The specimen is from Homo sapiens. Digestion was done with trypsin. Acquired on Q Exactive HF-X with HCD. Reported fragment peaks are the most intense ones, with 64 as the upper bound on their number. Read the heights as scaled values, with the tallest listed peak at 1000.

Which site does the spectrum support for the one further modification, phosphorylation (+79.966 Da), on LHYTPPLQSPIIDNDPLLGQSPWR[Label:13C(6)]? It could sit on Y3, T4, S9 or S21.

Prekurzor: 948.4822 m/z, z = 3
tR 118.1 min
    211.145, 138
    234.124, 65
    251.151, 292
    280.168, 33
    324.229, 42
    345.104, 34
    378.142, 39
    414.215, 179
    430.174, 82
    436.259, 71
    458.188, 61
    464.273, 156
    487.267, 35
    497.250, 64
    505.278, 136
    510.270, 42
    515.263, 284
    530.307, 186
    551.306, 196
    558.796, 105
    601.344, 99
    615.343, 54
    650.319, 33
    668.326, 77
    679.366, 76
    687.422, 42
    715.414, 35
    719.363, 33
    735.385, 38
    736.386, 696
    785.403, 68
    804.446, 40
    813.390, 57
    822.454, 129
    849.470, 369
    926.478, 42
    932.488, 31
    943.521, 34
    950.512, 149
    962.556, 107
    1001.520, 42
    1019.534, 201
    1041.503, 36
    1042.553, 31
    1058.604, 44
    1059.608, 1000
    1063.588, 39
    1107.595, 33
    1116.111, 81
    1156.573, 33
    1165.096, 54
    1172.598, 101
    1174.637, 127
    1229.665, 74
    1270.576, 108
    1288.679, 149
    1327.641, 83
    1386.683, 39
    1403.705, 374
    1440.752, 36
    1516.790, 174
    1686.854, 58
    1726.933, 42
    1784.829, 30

Site: S9. Peptide: LHYTPPLQS[Phospho]PIIDNDPLLGQSPWR[Label:13C(6)]. S9 accounts for b4 at 515.263, b7 at 822.454 and b8 at 950.512, which T4 cannot do. S9 fits b3 at 414.215, b4 at 515.263 and b8 at 950.512; the alternative, Y3, fails to. Take y6 at 736.386, y9 at 1059.608 and y12 at 1403.705: this evidence fits S9 and not S21.

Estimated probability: 0.99
Annotation: y3 at 464.273, y4 at 551.306, y5 at 679.366, y6 at 736.386, y7 at 849.470, y8 at 962.556, y9 at 1059.608, y9++ at 530.307, y10 at 1174.637, y11 at 1288.679, y12 at 1403.705, y13 at 1516.790, y15 at 1726.933, y20++ at 1165.096, b2 at 251.151, b3 at 414.215, b4 at 515.263, b7 at 822.454, b8 at 950.512, b11 at 1327.641, b15 at 1784.829, y6-NH3 at 719.363, y12-NH3 at 1386.683, y20-H3PO4++ at 1116.111, y20-NH3++ at 1156.573, b4-H2O at 497.250, b7-H2O at 804.446, b9-H3PO4 at 1019.534, b9-H3PO4++ at 510.270, b10-H3PO4++ at 558.796, b11-H3PO4 at 1229.665, b11-H3PO4++ at 615.343, b15-H3PO4 at 1686.854, a4 at 487.267, internal-PL at 211.145, internal-PII at 324.229, internal-DND at 345.104, internal-S[Phospho]PI at 378.142, internal-PPLQ at 436.259, internal-IDND at 458.188, internal-PIIDND at 668.326